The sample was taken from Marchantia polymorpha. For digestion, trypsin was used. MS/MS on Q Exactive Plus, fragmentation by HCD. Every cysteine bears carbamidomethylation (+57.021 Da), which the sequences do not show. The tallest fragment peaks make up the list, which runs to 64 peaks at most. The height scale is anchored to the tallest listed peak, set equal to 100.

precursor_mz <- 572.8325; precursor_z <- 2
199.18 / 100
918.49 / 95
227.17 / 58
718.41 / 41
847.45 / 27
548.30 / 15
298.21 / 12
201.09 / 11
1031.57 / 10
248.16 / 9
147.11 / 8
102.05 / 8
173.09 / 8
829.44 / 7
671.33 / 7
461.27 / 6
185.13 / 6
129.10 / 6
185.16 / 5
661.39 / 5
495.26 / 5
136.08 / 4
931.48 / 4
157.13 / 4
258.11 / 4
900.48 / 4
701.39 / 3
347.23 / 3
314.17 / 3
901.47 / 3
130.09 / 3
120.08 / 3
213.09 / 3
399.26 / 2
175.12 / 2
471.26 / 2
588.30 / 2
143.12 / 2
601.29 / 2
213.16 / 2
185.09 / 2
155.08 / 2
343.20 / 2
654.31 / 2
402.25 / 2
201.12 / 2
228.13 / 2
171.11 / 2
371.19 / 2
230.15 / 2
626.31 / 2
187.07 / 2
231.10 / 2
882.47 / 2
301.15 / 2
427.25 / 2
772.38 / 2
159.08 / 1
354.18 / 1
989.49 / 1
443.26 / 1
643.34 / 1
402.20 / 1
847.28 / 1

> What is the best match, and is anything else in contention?
LLAEGLSNVTK (99%)

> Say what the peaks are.
147.11,y1
248.16,y2
347.23,y3
461.27,y4
548.30,y5
661.39,y6
718.41,y7
847.45,y8
918.49,y9
1031.57,y10
227.17,b2
298.21,b3
427.25,b4
129.10,y1-H2O
130.09,y1-NH3
230.15,y2-H2O
443.26,y4-H2O
829.44,y8-H2O
900.48,y9-H2O
199.18,a2
399.26,a4
143.12,int GL-CO
157.13,int LA-CO
159.08,int EG-CO
171.11,int GL
173.09,int AE-CO
185.13,int LA
187.07,int EG
201.09,int AE
201.12,int LS
258.11,int AEG
301.15,int SNV
314.17,int LAE
371.19,int LAEG
402.20,int SNVT
102.05,imm E